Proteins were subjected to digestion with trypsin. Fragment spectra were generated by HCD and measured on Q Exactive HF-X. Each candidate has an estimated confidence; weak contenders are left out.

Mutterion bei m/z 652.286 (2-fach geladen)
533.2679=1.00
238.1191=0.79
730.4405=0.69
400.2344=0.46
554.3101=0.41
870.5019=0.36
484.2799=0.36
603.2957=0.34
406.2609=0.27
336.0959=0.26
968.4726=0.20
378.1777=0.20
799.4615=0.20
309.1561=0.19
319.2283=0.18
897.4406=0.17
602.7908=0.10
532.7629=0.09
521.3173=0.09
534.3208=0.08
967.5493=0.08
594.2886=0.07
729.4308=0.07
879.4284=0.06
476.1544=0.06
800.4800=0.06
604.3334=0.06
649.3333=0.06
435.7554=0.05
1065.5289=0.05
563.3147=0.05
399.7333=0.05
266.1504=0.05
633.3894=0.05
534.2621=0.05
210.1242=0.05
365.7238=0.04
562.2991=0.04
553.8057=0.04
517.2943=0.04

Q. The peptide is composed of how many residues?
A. 12 residues in total.

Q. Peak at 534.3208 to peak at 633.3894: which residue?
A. With a residue mass of 99.0684, valine (V) matches the gap of 99.0686.

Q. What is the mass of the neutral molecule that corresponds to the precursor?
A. The calculation (m/z − 1.00728) × 2 returns 1302.557 Da.

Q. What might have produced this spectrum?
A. S(+79.97)APAS(+79.97)PVQSPAK(+4.03)
Certainty: 99%
Not ruled out: none found

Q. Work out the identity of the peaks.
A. y10^2 533.2679 | b3-H3PO4 238.1191 | y7 730.4405 | y8-H3PO4^2 400.2344 | y9-H3PO4 870.5019 | y10-H3PO4^2 484.2799 | p-H3PO4^2 603.2957 | y4 406.2609 | b3 336.0959 | y9 968.4726 | y8-H3PO4 799.4615 | b4-H3PO4 309.1561 | y3 319.2283 | y8 897.4406 | y5 534.3208 | y10-H3PO4 967.5493 | y8-H2O 879.4284 | b5-H3PO4 476.1544 | y9-H3PO4^2 435.7554 | y10 1065.5289 | y6 633.3894 | y7^2 365.7238 | y5-NH3 517.2943

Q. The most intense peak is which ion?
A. The peak at m/z 533.2679 is assigned to y10^2, which represents the last 10 residues (PASPVQSPAK), charge 2+.

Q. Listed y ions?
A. y3, y4, y5, y6, y7, y8, y9 and y10.

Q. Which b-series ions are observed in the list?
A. b3.

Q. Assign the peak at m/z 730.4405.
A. The ion y7 accounts for m/z 730.4405: the last 7 residues (PVQSPAK), charge 1+.